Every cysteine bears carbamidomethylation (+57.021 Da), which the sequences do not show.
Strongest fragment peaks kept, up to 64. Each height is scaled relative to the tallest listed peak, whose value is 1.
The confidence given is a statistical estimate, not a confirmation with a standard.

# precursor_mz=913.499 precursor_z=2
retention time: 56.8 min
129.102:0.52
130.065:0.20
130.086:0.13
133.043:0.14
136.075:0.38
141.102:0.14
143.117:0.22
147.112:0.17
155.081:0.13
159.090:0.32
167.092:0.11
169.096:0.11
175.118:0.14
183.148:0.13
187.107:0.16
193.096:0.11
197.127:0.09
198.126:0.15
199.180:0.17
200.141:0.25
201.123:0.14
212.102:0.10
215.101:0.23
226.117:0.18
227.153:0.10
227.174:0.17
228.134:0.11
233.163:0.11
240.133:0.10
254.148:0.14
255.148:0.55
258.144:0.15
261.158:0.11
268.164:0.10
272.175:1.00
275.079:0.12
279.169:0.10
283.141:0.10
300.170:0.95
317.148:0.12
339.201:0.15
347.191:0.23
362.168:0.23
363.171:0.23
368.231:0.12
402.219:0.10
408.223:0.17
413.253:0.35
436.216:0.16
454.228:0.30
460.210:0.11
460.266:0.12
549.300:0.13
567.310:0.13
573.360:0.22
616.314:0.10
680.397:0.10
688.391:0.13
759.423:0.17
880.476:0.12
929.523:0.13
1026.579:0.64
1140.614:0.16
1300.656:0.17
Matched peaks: {"272.175": "a2+", "300.170": "b2+", "1026.579": "y10+", "129.102": "y1-H2O+", "413.253": "b3+", "159.090": "immonium W", "454.228": "internal PGLAD", "347.191": "y3+", "573.360": "y5+", "759.423": "y7+", "1300.656": "y12+", "147.112": "y1+", "1140.614": "y11+", "258.144": "y2-H2O+", "339.201": "internal PGLA", "133.043": "immonium C(cam)", "567.310": "internal PGLADL", "929.523": "y9+", "130.086": "y1-NH3+", "688.391": "y6+", "268.164": "internal PGL"}
Matches:
#1 WLLLCNPGLADLIAEK (0.99)
Molecular formula: C84H136N20O23S | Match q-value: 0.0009

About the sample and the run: Experimental condition: genotype: wild type. The digesting enzyme was trypsin. Ions fragmented via HCD.